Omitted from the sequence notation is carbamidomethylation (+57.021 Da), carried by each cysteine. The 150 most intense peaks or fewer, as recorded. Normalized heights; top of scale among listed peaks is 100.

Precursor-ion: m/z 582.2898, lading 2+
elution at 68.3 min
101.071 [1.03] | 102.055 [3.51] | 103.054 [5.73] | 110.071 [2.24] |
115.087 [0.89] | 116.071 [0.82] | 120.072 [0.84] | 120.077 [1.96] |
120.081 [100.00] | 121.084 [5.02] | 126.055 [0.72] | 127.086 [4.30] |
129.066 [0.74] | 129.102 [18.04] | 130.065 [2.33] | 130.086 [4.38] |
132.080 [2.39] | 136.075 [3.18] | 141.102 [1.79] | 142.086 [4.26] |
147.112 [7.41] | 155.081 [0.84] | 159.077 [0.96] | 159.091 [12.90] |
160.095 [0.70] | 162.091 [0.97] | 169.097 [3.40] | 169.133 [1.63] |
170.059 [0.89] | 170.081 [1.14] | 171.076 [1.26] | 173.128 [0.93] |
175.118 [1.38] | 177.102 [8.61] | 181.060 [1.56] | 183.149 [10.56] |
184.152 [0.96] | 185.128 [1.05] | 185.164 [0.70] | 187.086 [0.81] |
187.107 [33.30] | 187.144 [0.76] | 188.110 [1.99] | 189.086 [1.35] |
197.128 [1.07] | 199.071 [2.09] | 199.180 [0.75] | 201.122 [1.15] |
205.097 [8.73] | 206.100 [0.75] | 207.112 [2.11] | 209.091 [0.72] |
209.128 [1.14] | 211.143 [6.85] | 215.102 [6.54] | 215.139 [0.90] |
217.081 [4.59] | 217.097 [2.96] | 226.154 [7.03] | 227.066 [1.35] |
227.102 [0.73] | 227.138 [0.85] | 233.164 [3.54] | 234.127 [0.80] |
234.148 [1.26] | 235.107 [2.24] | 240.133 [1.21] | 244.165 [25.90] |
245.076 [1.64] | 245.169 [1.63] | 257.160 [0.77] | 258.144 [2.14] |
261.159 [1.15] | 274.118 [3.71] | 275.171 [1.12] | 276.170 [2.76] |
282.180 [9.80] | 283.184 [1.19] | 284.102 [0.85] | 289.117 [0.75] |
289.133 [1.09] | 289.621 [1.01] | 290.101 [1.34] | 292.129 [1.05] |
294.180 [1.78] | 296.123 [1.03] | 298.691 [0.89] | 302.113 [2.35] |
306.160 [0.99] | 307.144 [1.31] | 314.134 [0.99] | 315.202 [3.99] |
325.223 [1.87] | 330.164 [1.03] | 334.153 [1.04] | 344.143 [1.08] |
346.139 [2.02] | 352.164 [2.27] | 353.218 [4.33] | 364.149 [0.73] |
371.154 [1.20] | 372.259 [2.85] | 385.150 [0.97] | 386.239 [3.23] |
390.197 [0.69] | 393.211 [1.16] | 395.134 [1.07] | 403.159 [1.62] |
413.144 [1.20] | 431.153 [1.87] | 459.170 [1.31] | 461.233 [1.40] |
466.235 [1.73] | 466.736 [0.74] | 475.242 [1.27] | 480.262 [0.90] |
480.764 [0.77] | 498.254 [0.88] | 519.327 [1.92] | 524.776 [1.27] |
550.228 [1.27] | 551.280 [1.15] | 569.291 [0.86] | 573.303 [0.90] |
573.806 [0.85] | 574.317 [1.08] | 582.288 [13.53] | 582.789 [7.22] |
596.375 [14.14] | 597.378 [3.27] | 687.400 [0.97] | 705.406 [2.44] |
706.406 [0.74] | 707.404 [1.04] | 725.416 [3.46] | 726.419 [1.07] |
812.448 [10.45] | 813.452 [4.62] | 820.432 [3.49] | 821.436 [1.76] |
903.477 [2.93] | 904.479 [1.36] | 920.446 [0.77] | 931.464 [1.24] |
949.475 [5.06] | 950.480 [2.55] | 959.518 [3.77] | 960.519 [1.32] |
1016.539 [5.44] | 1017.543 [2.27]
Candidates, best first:
  DVEDWFKPK (prob. 99%)
Molecular formula: C55H78N12O16; Monoisotopic mass: 1162.5659 Da; Precursor error: -0.7 ppm; Intensity explained: 56%; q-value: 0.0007; Protein: Bm12899, isoform a (Bm12899, A0A1I9G5Y9); Residues: 72-80; Organism: Brugia malayi; Precursor neutral mass: 1162.565 Da; Order not fixed by the main ion series: none
What each peak is:
120.081 → imm. F
187.107 → a2
244.165 → y2
129.102 → y1-H2O
582.288 → parent^2
159.091 → imm. W
147.112 → y1
582.789 → parent^2 13C
226.154 → y2-H2O
215.102 → b2
949.475 → y7
121.084 → imm. F 13C
217.081 → internal ED-CO
130.086 → y1-NH3
274.118 → internal DW-CO
102.055 → imm. E
820.432 → y6
372.259 → y3
276.170 → internal FK
950.480 → y7 13C
705.406 → y5
302.113 → internal DW
188.110 → a2 13C
519.327 → y4
431.153 → internal EDW
821.436 → y6 13C
466.235 → y7-H2O^2
245.076 → internal ED
245.169 → y2 13C
227.066 → internal ED-H2O
459.170 → b4
524.776 → y8^2
475.242 → y7^2
931.464 → y7-H2O
413.144 → internal EDW-H2O
344.143 → b3
334.153 → internal WF
306.160 → internal WF-CO
227.138 → y2-NH3
706.406 → y5 13C
466.736 → y7-H2O^2 13C
160.095 → imm. W 13C

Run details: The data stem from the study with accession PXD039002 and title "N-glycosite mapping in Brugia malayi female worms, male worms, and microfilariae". Species sampled: Brugia malayi. The sample: material: microfilariae; time: microfilariae; treatment: PNGase F deglycosylation in 18O water; extract: total tryptic peptides (no enrichment). Digested with trypsin. The measurements used Q Exactive as the mass spectrometer and HCD for fragmentation.